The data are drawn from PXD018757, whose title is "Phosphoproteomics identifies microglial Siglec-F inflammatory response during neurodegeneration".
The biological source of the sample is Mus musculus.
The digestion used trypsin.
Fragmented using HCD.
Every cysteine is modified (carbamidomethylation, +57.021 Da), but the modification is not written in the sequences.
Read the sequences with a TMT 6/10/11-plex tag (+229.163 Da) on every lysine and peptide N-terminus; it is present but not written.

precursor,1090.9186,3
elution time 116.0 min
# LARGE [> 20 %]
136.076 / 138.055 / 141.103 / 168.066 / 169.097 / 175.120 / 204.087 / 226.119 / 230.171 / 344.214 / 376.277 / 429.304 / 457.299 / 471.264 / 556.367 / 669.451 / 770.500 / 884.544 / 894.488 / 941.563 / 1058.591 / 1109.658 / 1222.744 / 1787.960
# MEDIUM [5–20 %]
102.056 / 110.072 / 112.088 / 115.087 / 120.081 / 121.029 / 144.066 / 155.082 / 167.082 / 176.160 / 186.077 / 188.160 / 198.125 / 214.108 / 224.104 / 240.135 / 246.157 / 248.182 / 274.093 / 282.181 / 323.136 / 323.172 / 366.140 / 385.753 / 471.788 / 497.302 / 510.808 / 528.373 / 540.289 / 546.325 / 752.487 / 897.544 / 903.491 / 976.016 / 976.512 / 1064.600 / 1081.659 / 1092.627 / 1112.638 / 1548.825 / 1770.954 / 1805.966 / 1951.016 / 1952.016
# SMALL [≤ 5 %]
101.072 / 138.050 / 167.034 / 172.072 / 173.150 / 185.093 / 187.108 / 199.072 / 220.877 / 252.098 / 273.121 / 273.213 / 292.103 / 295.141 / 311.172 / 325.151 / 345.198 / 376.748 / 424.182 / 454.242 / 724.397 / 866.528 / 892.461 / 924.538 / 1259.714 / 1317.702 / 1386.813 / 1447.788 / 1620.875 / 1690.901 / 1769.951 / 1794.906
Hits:
  NLVLTNGPALYPAATTSFSQKS[Phospho]PQAR | 99%
Chemical formula: C137[13C]8H235N36[15N]2O45P | Monoisotopic mass: 3269.7215 Da | Matched intensity: 68% | Backbone bonds with an ion: 12 of 25 | Measured neutral mass: 3269.734 Da | Order not fixed by the main ion series: P8-A9, Y11-S22, P23-Q24
Fragment ions: 175.120: y1, 246.157: y2, 471.264: y4, 976.512: y25+++, 344.214: b1, 457.299: b2, 556.367: b3, 669.451: b4, 770.500: b5, 884.544: b6, 941.563: b7, 1109.658: b9, 1222.744: b10, 1548.825: b25++, 454.242: y4-NH3, 540.289: y5-H3PO4, 897.544: y6-H3PO4, 1112.638: y8-H3PO4, 1259.714: y9-H3PO4, 1447.788: y11-H3PO4, 724.397: y11-H3PO4++, 1690.901: y14-H3PO4, 1787.960: y15-H3PO4, 894.488: y15-H3PO4++, 1951.016: y16-H3PO4, 976.016: y16-H3PO4++, 752.487: b5-H2O, 866.528: b6-H2O, 924.538: b7-NH3, 1092.627: b9-NH3, 429.304: a2, 528.373: a3, 1081.659: a9, 141.103: int(PA-CO), 155.082: int(GP), 169.097: int(PA), 172.072: int(NG), 198.125: int(PQ-CO), 226.119: int(PQ), 240.135: int(PAA), 273.121: int(TNG), 282.181: int(PAL), 101.072: immonium Q, 112.088: immonium R-NH3, 120.081: immonium F, 136.076: immonium Y, 230.171: intact tag, 1952.016: y16-H3PO4 iso1